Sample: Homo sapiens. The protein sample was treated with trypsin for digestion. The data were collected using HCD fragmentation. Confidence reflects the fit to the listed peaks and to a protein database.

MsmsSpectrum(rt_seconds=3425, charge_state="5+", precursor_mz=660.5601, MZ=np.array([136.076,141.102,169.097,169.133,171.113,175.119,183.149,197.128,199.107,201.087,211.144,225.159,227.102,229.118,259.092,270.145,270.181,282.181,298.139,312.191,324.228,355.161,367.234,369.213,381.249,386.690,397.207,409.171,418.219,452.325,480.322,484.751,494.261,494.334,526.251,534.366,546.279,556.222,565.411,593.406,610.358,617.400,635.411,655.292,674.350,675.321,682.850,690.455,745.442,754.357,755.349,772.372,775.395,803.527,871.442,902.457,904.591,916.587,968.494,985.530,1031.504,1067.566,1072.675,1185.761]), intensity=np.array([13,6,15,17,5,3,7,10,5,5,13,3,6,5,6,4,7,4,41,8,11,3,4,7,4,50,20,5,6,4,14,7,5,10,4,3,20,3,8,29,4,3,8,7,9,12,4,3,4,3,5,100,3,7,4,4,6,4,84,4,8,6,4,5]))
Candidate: LGVPLLPLTPAIYTGAVEEPAEVPVPEQGWR
Certainty: 99%
PTMs: none; Chemical formula: C154H240N36O44; Monoisotopic mass: 3297.7649 Da; Error: -0.2 ppm; Matched intensity: 87%; Species: Homo sapiens; Order not fixed by the main ion series: L1-G2, L8-T9, P10-A11, Y13-E19, P20-E22, G29-W30
Peak annotations:
y6+: 772.372
y8+: 968.494
y6++: 386.690
internal-EPA: 298.139
b6+: 593.406
internal-PAEV: 397.207
y4+: 546.279
internal-VP-CO: 169.133
internal-PA: 169.097
b5+: 480.322
Imm-Y: 136.076
internal-PL: 211.144
y5+: 675.321
internal-PLL: 324.228
internal-VP: 197.128
internal-PLT: 312.191
a6+: 565.411
internal-PLLPLT: 635.411
y8++: 484.751
internal-PL-CO: 183.149
b3+: 270.181
y3+: 418.219
internal-EP: 227.102
b9+: 904.591
internal-EE: 259.092
internal-PA-CO: 141.102
y9+: 1067.566
b12+: 1185.761
internal-AE: 201.087
internal-VE: 229.118
internal-TP: 199.107
b2+: 171.113
y6-NH3+: 755.349
internal-PAEVP: 494.261
y7+: 871.442
a5+: 452.325
b11+: 1072.675
internal-PAI: 282.181
y12++: 682.850
b4+: 367.234
internal-TPA: 270.145
y6-H2O+: 754.357
y1+: 175.119
internal-PEQ: 355.161
b7+: 690.455
internal-PLLPL: 534.366